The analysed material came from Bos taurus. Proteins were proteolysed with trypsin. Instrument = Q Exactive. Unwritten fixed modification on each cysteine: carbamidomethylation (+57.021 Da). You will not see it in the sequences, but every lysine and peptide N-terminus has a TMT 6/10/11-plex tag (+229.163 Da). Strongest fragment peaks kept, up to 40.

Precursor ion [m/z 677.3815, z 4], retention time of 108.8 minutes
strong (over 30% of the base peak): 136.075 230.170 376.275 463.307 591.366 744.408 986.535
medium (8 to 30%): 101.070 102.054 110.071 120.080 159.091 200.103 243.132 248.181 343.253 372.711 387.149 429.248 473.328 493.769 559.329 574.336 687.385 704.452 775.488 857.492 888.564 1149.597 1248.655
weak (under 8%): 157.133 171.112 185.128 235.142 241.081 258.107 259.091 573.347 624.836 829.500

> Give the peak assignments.
101.070: Q immonium
102.054: E immonium
136.075: Y immonium
157.133: internal-LA-CO
171.112: internal-GL
185.128: internal-LA
200.103: internal-AQ
230.170: cleaved tag
241.081: internal-EE-H2O
243.132: internal-LE
258.107: internal-QE
259.091: internal-EE
343.253: b_1
376.275: y_1
387.149: internal-QEE
463.307: y_2
559.329: b_3
574.336: y_3-NH3
591.366: y_3
687.385: b_4
704.452: y_4
744.408: b_5
775.488: y_5
829.500: a_6
857.492: b_6
888.564: y_6
986.535: b_7
1149.597: b_8
1248.655: b_9

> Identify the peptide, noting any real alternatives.
ITDQGLEYVAQEELLALQSK
Certainty: 0.99
Could also be: n/a

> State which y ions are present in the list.
y1, y2, y3, y4, y5 and y6.

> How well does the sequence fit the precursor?
The error is +2.8 ppm, given a calculated m/z of 677.3796.

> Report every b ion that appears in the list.
b1, b3, b4, b5, b6, b7, b8 and b9.